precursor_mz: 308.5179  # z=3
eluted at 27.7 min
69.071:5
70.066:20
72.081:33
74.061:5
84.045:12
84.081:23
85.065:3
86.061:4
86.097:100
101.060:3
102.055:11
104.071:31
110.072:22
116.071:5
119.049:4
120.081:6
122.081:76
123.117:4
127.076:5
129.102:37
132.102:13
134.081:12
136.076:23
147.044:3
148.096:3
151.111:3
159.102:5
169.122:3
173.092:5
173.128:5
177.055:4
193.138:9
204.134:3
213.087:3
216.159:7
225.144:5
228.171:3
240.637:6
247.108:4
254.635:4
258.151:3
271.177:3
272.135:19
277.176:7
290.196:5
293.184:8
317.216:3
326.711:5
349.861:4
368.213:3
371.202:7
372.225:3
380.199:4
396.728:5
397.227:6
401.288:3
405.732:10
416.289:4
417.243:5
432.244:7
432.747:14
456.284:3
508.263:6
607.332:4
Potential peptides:
#1 RDVHVKGL (confidence 99%)
Molecular formula: C40H70N14O11
Calculated mass: 922.5348 Da
Precursor mass error: -3.2 ppm
Share of listed intensity explained: 38%
Protein: 5'-nucleotidase domain-containing protein 2 (NT5DC2, Q9H857)
Organism: Homo sapiens
Neutral mass: 922.532 Da
Annotated peaks: 72.081 [imm. V], 84.081 [imm. K-17], 86.097 [imm. L/I], 110.072 [imm. H], 132.102 [y1], 254.635 [b4(2+)], 272.135 [b2], 277.176 [y5(2+)], 317.216 [y3], 326.711 [y6(2+)], 368.213 [b6(2+)], 371.202 [b3], 396.728 [b7(2+)], 416.289 [y4], 508.263 [b4], 607.332 [b5]

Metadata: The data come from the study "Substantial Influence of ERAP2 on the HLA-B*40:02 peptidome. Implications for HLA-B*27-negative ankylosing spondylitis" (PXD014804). The specimen is from Homo sapiens. Sample details: strain: HMy2.C1R transfected with HLA-B*40:02; material: B lymphoblastoid cells; extract: HLA class I-bound peptides (W6/32 immunoaffinity, acid elution). The spectra come from peptides that were not subjected to protease digestion. MS2 spectra: HCD, acquired on Q Exactive.